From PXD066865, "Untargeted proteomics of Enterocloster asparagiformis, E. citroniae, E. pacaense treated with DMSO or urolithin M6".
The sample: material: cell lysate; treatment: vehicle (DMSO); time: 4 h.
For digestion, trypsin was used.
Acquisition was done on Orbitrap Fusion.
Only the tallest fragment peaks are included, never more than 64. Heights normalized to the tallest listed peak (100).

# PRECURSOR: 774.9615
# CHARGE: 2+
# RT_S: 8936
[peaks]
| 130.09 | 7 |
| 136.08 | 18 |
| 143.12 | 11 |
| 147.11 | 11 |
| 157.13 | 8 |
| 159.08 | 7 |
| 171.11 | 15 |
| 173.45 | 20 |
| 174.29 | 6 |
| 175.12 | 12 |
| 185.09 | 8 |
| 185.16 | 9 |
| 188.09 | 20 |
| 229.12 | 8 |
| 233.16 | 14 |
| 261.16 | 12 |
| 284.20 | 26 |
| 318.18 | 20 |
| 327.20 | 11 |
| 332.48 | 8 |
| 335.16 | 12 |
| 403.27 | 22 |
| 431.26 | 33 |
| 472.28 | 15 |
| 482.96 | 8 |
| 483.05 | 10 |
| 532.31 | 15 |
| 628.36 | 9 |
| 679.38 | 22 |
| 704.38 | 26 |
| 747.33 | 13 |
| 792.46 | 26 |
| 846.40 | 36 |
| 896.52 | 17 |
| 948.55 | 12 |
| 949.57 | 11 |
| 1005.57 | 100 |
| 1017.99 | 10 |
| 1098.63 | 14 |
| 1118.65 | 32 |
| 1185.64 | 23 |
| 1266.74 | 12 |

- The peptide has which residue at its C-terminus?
  That is lysine (K).

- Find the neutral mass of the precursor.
  1547.908 Da; that is (m/z − 1.00728) times 2.

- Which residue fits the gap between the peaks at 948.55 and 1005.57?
  Gap 57.02: glycine (G), residue mass 57.02.

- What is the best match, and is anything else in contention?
  IGLFLGGVLFGTAGVK
Estimated confidence: 99%

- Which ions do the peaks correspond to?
  y1-NH3 (130.09), a2 (143.12), y1 (147.11), internal GT (159.08), b2 (171.11), internal LF-CO (233.16), internal LF (261.16), b3 (284.20), internal GLF (318.18), a4 (403.27), b4 (431.26), y6 (532.31), y7 (679.38), y8 (792.46), y10 (948.55), y11 (1005.57), y12 (1118.65)

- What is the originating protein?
  3-isopropylmalate dehydratase small subunit (ABID13_003071, A0A3E2VMK4, Enterocloster citroniae), residues 10 to 25; it is shared, with other genes numbering 1.

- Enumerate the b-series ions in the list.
  b2, b3 and b4.